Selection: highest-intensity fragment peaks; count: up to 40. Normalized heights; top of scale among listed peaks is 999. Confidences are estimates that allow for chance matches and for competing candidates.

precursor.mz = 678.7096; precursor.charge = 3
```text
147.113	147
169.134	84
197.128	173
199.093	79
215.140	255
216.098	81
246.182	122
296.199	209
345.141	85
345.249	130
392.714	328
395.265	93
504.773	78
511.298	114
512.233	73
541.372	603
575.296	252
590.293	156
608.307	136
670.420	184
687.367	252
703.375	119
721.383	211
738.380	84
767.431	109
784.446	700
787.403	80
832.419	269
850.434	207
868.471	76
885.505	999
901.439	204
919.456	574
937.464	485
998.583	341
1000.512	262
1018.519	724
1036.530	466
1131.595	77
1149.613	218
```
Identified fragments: 147.113 y1, 169.134 internal-PV-CO, 197.128 internal-PV, 215.140 a2, 216.098 internal-TN, 246.182 y2, 296.199 internal-PVV, 345.141 internal-TNE, 345.249 y3, 395.265 internal-PVVV, 541.372 y5, 590.293 b5-H2O, 608.307 b5, 670.420 y6, 703.375 b6-H2O, 721.383 b6, 738.380 b13-H2O++, 767.431 y7-NH3, 784.446 y7, 787.403 b14-NH3++, 832.419 b7-H2O, 850.434 b7, 868.471 y8-NH3, 885.505 y8, 919.456 b8-H2O, 937.464 b8, 998.583 y9, 1018.519 b9-H2O, 1036.530 b9, 1131.595 b10-H2O, 1149.613 b10
Peptide matches:
1. ELLDHLESVLTNEPVVVK (99%)
Modifications: none
Elemental formula: C91H152N22O30
Calculated mass: 2033.1045 Da
Matched intensity: 83%
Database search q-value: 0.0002
Order taken from the database: E1-H5, P14-V15

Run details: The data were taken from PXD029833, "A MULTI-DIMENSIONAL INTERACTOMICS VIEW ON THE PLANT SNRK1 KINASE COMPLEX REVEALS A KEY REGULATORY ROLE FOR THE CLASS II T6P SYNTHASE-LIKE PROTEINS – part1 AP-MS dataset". The sample was taken from Arabidopsis thaliana. Peptides were produced with trypsin as the protease.